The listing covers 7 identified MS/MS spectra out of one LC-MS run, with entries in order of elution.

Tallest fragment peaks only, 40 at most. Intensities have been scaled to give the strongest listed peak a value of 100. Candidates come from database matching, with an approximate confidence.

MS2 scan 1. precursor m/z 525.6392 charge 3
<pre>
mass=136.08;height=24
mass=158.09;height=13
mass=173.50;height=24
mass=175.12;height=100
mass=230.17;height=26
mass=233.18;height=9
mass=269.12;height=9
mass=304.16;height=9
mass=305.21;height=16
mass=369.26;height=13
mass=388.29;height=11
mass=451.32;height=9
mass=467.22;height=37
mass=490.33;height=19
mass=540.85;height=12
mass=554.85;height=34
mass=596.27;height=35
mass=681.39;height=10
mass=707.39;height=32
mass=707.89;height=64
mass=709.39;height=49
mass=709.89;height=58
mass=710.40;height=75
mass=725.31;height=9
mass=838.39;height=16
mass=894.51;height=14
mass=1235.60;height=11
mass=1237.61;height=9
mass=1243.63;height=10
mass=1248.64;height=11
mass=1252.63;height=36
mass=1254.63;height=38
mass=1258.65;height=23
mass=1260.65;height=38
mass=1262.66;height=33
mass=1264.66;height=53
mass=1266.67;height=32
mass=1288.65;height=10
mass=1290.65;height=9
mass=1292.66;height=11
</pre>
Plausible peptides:
  [+304.2071]-K[+304.2071]LEEYER, confident
Error: -0.2 ppm | Matched intensity: 31% | From protein: Ras/Rap GTPase-activating protein SynGAP (Syngap1, Q9QUH6) | Protein positions: 1215-1221
Peak labels: imm(Y) (136.08); y1-NH3+ (158.09); y1+ (175.12); y2+ (304.16); intact tag (305.21); b1++ (369.26); y3+ (467.22); b3++ (490.33); b4++ (554.85); y4+ (596.27); y5+ (725.31); y6+ (838.39)

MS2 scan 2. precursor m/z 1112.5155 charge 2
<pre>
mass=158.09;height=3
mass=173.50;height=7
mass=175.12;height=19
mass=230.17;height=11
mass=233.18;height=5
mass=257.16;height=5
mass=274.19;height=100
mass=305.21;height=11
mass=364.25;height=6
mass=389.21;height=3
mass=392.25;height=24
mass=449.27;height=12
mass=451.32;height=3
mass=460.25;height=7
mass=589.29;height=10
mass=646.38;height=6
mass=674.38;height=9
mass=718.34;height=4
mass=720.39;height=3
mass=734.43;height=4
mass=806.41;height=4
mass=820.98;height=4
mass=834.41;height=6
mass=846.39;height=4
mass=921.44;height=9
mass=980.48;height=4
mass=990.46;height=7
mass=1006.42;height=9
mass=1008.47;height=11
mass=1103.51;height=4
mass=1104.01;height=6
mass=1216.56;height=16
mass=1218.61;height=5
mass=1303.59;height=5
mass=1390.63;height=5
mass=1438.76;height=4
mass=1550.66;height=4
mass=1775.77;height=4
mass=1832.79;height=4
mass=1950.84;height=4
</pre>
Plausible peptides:
  [+304.2071]-SGPQC[+57.0215]SSPIC[+57.0215]QEEADVR, confident
Error: -2.5 ppm | Matched intensity: 89% | From protein: Palmdelphin (Palmd, Q4KM62) | Protein positions: 380-396
Peak labels: y1-NH3+ (158.09); y1+ (175.12); y2-NH3+ (257.16); y2+ (274.19); intact tag (305.21); a1+ (364.25); y3+ (389.21); b1+ (392.25); b2+ (449.27); y4+ (460.25); y5+ (589.29); a4+ (646.38); b4+ (674.38); y6+ (718.34); a5+ (806.41); b5+ (834.41); y7+ (846.39); b6+ (921.44); a7+ (980.48); b7-H2O+ (990.46); y8+ (1006.42); b7+ (1008.47); p-H2O++ (1103.51); p-NH3++ (1104.01); y10+ (1216.56); b9+ (1218.61); y11+ (1303.59); y12+ (1390.63); y13+ (1550.66); y15+ (1775.77); y16+ (1832.79); b15+ (1950.84)

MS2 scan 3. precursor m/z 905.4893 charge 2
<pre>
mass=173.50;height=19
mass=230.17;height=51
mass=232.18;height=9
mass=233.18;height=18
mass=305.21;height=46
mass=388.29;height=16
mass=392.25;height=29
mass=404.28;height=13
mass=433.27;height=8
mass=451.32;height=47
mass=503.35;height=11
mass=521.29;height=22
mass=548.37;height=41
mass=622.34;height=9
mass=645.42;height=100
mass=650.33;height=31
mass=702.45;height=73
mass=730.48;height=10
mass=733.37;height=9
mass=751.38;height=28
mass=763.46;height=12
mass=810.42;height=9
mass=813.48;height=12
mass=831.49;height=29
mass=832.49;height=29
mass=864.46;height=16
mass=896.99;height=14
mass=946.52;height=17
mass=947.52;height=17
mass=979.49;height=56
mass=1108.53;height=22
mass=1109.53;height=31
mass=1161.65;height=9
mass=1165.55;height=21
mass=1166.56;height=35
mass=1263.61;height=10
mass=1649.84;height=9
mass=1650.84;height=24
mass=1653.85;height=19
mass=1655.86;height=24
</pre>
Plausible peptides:
  [+304.2071]-SEETLDEGPPK[+304.2071], confident
Error: -0.7 ppm | Matched intensity: 68% | From protein: peptidylprolyl isomerase (Fkbp3, A0A8I6AGJ8) | Protein positions: 100-110
Peak labels: intact tag (305.21); b1+ (392.25); y1+ (451.32); b2+ (521.29); y2+ (548.37); a3+ (622.34); y3+ (645.42); b3+ (650.33); y4+ (702.45); b4-H2O+ (733.37); b4+ (751.38); y5-H2O+ (813.48); y5+ (831.49); y5+ iso1 (832.49); b5+ (864.46); y6+ (946.52); y6+ iso1 (947.52); b6+ (979.49); b7+ (1108.53); b7+ iso1 (1109.53); b8+ (1165.55)

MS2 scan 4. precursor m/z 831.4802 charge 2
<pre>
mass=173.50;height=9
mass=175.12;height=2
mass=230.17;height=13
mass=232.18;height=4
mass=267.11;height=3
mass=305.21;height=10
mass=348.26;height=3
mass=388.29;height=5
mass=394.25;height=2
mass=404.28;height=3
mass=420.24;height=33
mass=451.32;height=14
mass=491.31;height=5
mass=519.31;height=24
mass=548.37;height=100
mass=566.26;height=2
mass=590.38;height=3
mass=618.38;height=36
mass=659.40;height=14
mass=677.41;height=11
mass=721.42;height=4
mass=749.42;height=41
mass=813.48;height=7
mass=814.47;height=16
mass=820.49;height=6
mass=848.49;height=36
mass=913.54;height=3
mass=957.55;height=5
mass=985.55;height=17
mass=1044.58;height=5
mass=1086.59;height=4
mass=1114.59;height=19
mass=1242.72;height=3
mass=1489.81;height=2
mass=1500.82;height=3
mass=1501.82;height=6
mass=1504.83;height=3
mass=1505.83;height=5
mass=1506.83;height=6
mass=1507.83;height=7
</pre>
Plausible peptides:
  [+304.2071]-DVVMVHEPK[+304.2071], confident
Error: -0.5 ppm | Matched intensity: 83%
Peak labels: int. HE (267.11); intact tag (305.21); b1+ (420.24); y1+ (451.32); a2+ (491.31); b2+ (519.31); y2+ (548.37); a3+ (590.38); b3+ (618.38); y3-H2O+ (659.40); y3+ (677.41); a4+ (721.42); b4+ (749.42); y4+ (814.47); a5+ (820.49); b5+ (848.49); y5+ (913.54); a6+ (957.55); b6+ (985.55); y6+ (1044.58); a7+ (1086.59); b7+ (1114.59); y8+ (1242.72)

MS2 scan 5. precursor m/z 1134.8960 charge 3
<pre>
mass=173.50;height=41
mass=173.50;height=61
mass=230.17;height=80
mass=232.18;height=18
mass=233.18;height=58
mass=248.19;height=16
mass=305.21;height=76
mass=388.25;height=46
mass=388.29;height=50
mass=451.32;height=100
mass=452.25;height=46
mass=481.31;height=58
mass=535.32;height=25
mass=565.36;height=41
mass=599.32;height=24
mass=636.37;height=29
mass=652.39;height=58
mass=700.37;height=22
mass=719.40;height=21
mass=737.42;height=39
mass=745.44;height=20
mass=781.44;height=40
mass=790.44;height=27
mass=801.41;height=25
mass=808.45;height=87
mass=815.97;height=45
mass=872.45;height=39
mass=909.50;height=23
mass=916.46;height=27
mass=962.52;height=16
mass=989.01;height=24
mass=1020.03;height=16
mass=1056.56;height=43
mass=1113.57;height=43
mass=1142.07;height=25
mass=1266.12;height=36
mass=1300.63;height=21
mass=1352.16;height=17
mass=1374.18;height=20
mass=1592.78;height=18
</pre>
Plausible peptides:
  [+304.2071]-M[+15.9949]FTTAPENVDK[+304.2071]EDEDFQESNK[+304.2071], confident
Error: -2.7 ppm | Matched intensity: 56% | From protein: Ceruloplasmin (Cp, P13635) | Protein positions: 593-613
Peak labels: intact tag (305.21); y1+ (451.32); b1+ (452.25); b2-CH4SO+ (535.32); y2+ (565.36); b2+ (599.32); b3-CH4SO+ (636.37); y3+ (652.39); b3+ (700.37); b4-CH4SO+ (737.42); y4+ (781.44); b4+ (801.41); b5-CH4SO+ (808.45); b5+ (872.45); y5+ (909.50); y11++ (989.01); y6+ (1056.56); p-CH4SO+++ (1113.57); y16++ (1266.12); y8+ (1300.63); y18++ (1352.16)

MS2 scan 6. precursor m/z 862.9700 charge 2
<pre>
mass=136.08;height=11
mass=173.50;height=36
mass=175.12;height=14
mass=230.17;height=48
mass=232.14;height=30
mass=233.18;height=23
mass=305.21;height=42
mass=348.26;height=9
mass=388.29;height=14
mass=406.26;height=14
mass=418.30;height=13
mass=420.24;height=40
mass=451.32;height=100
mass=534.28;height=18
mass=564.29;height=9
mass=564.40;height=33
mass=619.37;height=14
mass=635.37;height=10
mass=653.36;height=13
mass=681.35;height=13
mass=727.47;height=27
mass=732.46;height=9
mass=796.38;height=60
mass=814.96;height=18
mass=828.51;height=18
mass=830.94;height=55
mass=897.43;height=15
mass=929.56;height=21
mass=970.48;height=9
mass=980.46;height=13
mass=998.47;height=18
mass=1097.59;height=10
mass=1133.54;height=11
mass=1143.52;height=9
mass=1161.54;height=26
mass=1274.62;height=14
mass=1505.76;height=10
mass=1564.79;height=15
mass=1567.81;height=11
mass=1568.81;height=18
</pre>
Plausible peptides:
  [+304.2071]-DNFDTTYIK[+304.2071], confident
Error: -1.4 ppm | Matched intensity: 57%
Peak labels: imm(Y) (136.08); intact tag (305.21); b1+ (420.24); y1+ (451.32); b2+ (534.28); y2+ (564.40); y8++ (653.36); b3+ (681.35); y3+ (727.47); b4+ (796.38); y4+ (828.51); b5+ (897.43); y5+ (929.56); a6+ (970.48); b6-H2O+ (980.46); b6+ (998.47); a7+ (1133.54); b7-H2O+ (1143.52); b7+ (1161.54); b8+ (1274.62)

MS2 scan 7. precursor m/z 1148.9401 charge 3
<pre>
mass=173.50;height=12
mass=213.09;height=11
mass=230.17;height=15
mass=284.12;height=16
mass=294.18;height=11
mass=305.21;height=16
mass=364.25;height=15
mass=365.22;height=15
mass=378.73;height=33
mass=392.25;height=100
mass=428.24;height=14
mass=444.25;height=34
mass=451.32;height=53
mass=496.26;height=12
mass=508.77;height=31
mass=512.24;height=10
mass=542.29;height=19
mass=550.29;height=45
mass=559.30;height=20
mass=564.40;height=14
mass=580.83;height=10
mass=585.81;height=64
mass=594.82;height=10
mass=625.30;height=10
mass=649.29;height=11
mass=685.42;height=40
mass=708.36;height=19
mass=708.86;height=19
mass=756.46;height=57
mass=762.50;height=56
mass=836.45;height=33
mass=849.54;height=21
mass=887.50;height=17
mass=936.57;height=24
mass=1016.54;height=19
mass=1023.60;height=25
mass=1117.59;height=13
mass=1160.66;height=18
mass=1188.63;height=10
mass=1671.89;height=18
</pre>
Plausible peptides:
  [+304.2071]-SPPVAMETASTGVAAVPDALDHSSSPTLK[+304.2071], confident
Error: -3.4 ppm | Matched intensity: 66% | From protein: Reticulon-1 (Rtn1, Q64548) | Protein positions: 68-96
Peak labels: int. PD (213.09); int. PDA (284.12); int. PPV (294.18); intact tag (305.21); a1+ (364.25); int. PPVA (365.22); b1+ (392.25); y1+ (451.32); int. PPVAM (496.26); int. PDALD (512.24); y2+ (564.40); y8++ (580.83); int. PPVAME (625.30); int. PDALDH (649.29); b4+ (685.42); b5+ (756.46); y4+ (762.50); y13++ (836.45); y5+ (849.54); b6+ (887.50); y6+ (936.57); b7+ (1016.54); y7+ (1023.60); b8+ (1117.59); y8+ (1160.66); b9+ (1188.63); y13+ (1671.89)

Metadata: Sample: Rattus norvegicus. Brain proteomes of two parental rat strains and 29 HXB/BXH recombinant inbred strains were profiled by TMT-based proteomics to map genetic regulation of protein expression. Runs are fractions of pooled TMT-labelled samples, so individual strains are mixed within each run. Sample conditions: material: whole brain. Proteolysis was carried out with trypsin. The fragmentation method was HCD, and the measurements were made on Orbitrap Fusion.